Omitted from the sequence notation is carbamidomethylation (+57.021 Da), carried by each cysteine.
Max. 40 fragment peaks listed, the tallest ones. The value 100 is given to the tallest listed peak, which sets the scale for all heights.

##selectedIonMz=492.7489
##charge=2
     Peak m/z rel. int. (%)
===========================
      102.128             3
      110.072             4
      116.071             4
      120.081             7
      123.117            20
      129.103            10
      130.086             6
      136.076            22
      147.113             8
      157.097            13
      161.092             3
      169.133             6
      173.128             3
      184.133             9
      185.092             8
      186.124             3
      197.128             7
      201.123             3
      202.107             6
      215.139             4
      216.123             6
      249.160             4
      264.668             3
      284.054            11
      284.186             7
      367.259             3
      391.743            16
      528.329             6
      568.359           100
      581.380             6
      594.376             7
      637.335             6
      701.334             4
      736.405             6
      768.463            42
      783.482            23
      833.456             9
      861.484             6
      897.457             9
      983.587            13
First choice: SPVM[Oxidation]LFM[Oxidation]K (90%)
Mods: oxidation on M4 and oxidation on M7; Elemental formula: C44H73N9O12S2; Calculated mass: 983.4820 Da; Mass error: +1.3 ppm; Cleavages seen: 4 of 7; Observed mass: 983.483 Da; Residues the ladder does not order: M4-M7
Fragment annotation:
157.10  a2
129.10  y1-H2O
833.46  y7-CH4SO
897.46  y7
147.11  y1
185.09  b2
120.08  imm. F
736.41  y6-CH4SO
130.09  y1-NH3
637.34  y5-CH4SO
701.33  y5

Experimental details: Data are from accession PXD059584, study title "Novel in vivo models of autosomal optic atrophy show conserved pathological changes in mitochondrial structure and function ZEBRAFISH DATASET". Sample: Danio rerio. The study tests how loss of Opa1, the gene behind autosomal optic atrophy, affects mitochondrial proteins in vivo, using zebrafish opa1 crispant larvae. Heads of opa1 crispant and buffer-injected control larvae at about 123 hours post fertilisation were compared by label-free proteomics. The digesting enzyme was trypsin. MS/MS acquired on Q Exactive. These are deconvoluted peaks, so an ion of higher charge, the precursor included, can appear at its 1+ m/z.